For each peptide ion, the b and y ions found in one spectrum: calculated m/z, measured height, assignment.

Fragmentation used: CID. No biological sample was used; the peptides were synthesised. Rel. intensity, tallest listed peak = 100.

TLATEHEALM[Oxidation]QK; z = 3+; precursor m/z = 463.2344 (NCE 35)
(215.139, 15) [b2]
(286.176, 1) [b3]
(436.718, 1) [y7^2+]
(551.763, 6) [y9^2+]
(587.282, 100) [y10^2+]
(643.824, 5) [y11^2+]

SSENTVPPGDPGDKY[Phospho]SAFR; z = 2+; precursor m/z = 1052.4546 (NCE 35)
(519.205, 1) [b5]
(560.745, 4) [y9^2+]
(618.273, 6) [b6]
(646.769, 3) [y11^2+]
(695.295, 8) [y12^2+]
(743.822, 66) [y13^2+]
(793.356, 2) [y14^2+]
(843.880, 3) [y15^2+]
(851.381, 11) [y6]
(900.901, 2) [y16^2+]
(966.408, 3) [y7]
(984.427, 10) [b10]
(1023.430, 2) [y8]
(1120.482, 100) [y9]
(1138.501, 2) [b12]
(1235.509, 2) [y10]
(1253.528, 2) [b13]
(1292.531, 10) [y11]
(1389.583, 5) [y12]
(1486.636, 50) [y13]

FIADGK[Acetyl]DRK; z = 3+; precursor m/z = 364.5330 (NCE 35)
(261.160, 11) [b2]
(303.214, 2) [y2]
(323.188, 7) [y5^2+]
(380.701, 2) [y6^2+]
(416.220, 100) [y7^2+]
(472.762, 11) [y8^2+]

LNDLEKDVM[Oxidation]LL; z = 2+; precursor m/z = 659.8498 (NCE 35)
(228.134, 6) [b2]
(245.186, 20) [y2]
(343.161, 22) [b3]
(392.221, 18) [y3]
(414.709, 2) [b7^2+]
(456.245, 10) [b4]
(464.243, 2) [b8^2+]
(488.773, 1) [y8^2+]
(491.290, 5) [y4]
(537.760, 61) [b9^2+]
(546.286, 1) [y9^2+]
(585.288, 60) [b5]
(594.302, 100) [b10^2+]
(603.308, 32) [y10^2+]
(606.317, 7) [y5]
(713.383, 6) [b6]
(734.412, 23) [y6]
(828.410, 6) [b7]
(863.454, 24) [y7]
(927.478, 29) [b8]
(976.538, 12) [y8]
(1074.514, 62) [b9]
(1091.565, 19) [y9]
(1187.598, 4) [b10]
(1205.608, 1) [y10]

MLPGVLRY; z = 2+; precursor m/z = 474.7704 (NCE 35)
(182.081, 3) [y1]
(245.132, 15) [b2]
(352.708, 100) [y6^2+]
(384.233, 4) [b7^2+]
(451.266, 2) [y3]
(498.274, 1) [b5]
(704.409, 50) [y6]
(767.460, 3) [b7]

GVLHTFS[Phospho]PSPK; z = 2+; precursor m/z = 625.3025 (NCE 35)
(244.166, 13) [y2]
(270.181, 3) [b3]
(298.128, 3) [y5^2+]
(331.198, 3) [y3]
(407.240, 12) [b4]
(411.681, 6) [b7^2+]
(428.250, 44) [y4]
(460.207, 2) [b8^2+]
(490.716, 24) [y8^2+]
(508.288, 11) [b5]
(547.258, 18) [y9^2+]
(552.250, 3) [b10^2+]
(595.249, 16) [y5]
(596.792, 100) [y10^2+]
(655.356, 4) [b6]
(742.317, 10) [y6]
(822.355, 4) [b7]
(843.365, 16) [y7]
(919.407, 2) [b8]
(980.424, 8) [y8]
(1006.439, 6) [b9]
(1103.492, 4) [b10]

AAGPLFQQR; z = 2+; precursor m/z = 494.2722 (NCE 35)
(175.119, 2) [y1]
(200.103, 1) [b3]
(303.178, 5) [y2]
(346.198, 1) [y5^2+]
(394.724, 39) [y6^2+]
(410.240, 5) [b5]
(423.235, 100) [y7^2+]
(431.236, 14) [y3]
(458.754, 8) [y8^2+]
(557.308, 7) [b6]
(578.305, 18) [y4]
(685.367, 2) [b7]
(691.389, 4) [y5]
(788.441, 4) [y6]
(813.425, 2) [b8]
(845.463, 6) [y7]

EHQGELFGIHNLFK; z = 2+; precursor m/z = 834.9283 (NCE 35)
(267.109, 22) [b2]
(294.181, 9) [y2]
(395.167, 20) [b3]
(407.265, 11) [y3]
(449.706, 4) [b8^2+]
(452.189, 4) [b4]
(488.274, 4) [y8^2+]
(521.308, 33) [y4]
(544.816, 4) [y9^2+]
(574.778, 9) [b10^2+]
(581.231, 16) [b5]
(609.338, 7) [y10^2+]
(631.799, 9) [b11^2+]
(637.848, 9) [y11^2+]
(658.367, 93) [y5]
(688.341, 31) [b12^2+]
(694.315, 60) [b6]
(701.878, 36) [y12^2+]
(761.875, 98) [b13^2+]
(770.407, 98) [y13^2+]
(771.451, 29) [y6]
(828.473, 44) [y7]
(841.384, 16) [b7]
(898.405, 13) [b8]
(975.541, 98) [y8]
(1011.489, 60) [b9]
(1088.625, 58) [y9]
(1148.548, 22) [b10]
(1217.668, 18) [y10]
(1262.591, 7) [b11]
(1274.689, 100) [y11]
(1375.675, 20) [b12]
(1402.748, 49) [y12]
(1522.744, 18) [b13]
(1539.807, 2) [y13]

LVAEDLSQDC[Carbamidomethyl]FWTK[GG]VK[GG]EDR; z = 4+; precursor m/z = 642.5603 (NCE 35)
(213.160, 3) [b2]
(419.188, 1) [y3]
(528.266, 1) [b5]
(552.294, 2) [y7^2+]
(571.267, 1) [y11^3+]
(661.326, 1) [y4]
(680.658, 1) [y14^3+]
(718.868, 8) [y9^2+]
(762.015, 3) [y16^3+]
(785.694, 100) [y17^3+]
(798.883, 2) [y10^2+]
(818.717, 5) [y18^3+]
(856.441, 4) [b8]
(920.426, 3) [y12^2+]
(963.942, 7) [y13^2+]
(1020.484, 2) [y14^2+]
(1077.997, 5) [y15^2+]

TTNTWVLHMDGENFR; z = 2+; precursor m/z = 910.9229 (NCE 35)
(317.146, 3) [b3]
(322.187, 2) [y2]
(418.193, 5) [b4]
(436.230, 11) [y3]
(503.214, 3) [y8^2+]
(542.766, 3) [b9^2+]
(559.756, 3) [y9^2+]
(565.273, 4) [y4]
(600.279, 2) [b10^2+]
(604.273, 5) [b5]
(609.290, 4) [y10^2+]
(622.294, 49) [y5]
(628.790, 2) [b11^2+]
(693.311, 2) [b12^2+]
(702.330, 11) [y11^2+]
(703.341, 7) [b6]
(737.321, 28) [y6]
(750.333, 1) [b13^2+]
(752.854, 9) [y12^2+]
(809.875, 25) [y13^2+]
(816.425, 10) [b7]
(823.867, 3) [b14^2+]
(860.399, 8) [y14^2+]
(868.362, 61) [y7]
(953.484, 19) [b8]
(1005.421, 99) [y8]
(1084.524, 14) [b9]
(1118.505, 100) [y9]
(1199.551, 29) [b10]
(1217.573, 49) [y10]
(1256.573, 2) [b11]
(1385.615, 7) [b12]
(1403.652, 15) [y11]
(1499.658, 4) [b13]
(1504.700, 3) [y12]
(1646.727, 4) [b14]